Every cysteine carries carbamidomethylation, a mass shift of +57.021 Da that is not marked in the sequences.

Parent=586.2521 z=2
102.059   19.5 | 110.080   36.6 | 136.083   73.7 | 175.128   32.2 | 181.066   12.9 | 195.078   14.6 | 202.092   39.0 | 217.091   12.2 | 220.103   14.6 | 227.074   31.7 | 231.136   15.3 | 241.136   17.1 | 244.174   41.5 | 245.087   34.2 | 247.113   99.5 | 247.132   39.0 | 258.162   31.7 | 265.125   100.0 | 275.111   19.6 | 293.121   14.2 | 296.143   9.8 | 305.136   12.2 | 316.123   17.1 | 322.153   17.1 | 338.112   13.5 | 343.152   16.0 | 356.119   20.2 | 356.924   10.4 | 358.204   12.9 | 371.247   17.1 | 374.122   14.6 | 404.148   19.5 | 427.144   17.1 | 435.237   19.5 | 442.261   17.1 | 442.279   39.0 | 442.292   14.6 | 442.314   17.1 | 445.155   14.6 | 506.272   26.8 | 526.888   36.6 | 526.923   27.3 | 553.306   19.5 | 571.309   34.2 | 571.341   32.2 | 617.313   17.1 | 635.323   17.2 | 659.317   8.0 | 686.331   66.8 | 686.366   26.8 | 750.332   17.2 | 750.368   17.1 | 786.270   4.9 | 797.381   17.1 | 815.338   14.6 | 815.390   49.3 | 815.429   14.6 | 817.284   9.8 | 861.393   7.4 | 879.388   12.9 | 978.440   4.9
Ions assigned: y2+ +M[Oxidation]R = 322.153 | y3+ +I = 435.237 | y4+ +A = 506.272 | y5+ +E = 635.323 | y6+ +D = 750.332 | y7+ +E = 879.388 | y4-CH4SO+ = 442.279 | y5-H2O+ = 617.313 | y7-CH4SO+ = 815.390 | y7-H2O+ = 861.393 | b3-H2O+ = 404.148
Peptide: EYEDEAIM[Oxidation]R, probability 0.90
Modified residues: oxidation on M8
Elemental formula: C48H74N12O20S
Theoretical neutral mass: 1170.4863 Da
Stretches of unproven order: E1-Y2, M8-R9

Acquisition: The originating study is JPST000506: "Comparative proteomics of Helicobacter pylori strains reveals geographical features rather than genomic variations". Recorded for this sample: organism: Helicobacter pylori. Digestion: trypsin.